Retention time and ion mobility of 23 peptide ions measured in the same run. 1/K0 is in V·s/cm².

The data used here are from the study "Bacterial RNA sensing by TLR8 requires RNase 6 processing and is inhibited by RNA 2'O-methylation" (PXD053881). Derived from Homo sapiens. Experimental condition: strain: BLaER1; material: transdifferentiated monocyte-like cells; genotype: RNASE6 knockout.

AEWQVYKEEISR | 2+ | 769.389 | 42.8 min | 1.021
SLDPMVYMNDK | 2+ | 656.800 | 59.5 min | 0.945
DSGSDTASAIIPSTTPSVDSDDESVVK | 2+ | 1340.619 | 66.3 min | 1.314
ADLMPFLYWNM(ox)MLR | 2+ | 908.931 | 92.4 min | 1.105
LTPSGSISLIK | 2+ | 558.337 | 49.1 min | 0.870
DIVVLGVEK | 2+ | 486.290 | 52.0 min | 0.813
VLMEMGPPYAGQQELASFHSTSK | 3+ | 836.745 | 67.7 min | 0.942
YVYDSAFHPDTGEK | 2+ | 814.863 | 34.7 min | 1.019
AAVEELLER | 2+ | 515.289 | 45.8 min | 0.840
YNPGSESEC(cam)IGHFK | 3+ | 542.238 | 28.8 min | 0.786
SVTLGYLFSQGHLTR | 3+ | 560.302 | 70.1 min | 0.870
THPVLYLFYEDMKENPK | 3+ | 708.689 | 68.6 min | 0.972
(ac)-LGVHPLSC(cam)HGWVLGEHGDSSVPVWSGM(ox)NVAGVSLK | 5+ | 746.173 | 79.2 min | 0.933
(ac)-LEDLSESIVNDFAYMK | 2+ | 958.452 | 91.5 min | 1.140
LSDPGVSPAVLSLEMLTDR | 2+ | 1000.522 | 88.4 min | 1.193
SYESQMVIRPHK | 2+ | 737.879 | 17.0 min | 1.005
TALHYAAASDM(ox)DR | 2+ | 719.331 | 11.7 min | 0.974
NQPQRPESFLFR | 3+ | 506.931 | 43.8 min | 0.785
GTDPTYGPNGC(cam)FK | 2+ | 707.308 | 26.2 min | 0.943
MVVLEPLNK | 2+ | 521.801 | 48.4 min | 0.833
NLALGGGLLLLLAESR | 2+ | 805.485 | 93.1 min | 1.063
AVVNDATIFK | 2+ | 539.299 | 43.0 min | 0.863
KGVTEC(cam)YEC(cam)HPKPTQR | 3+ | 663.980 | 7.3 min | 0.867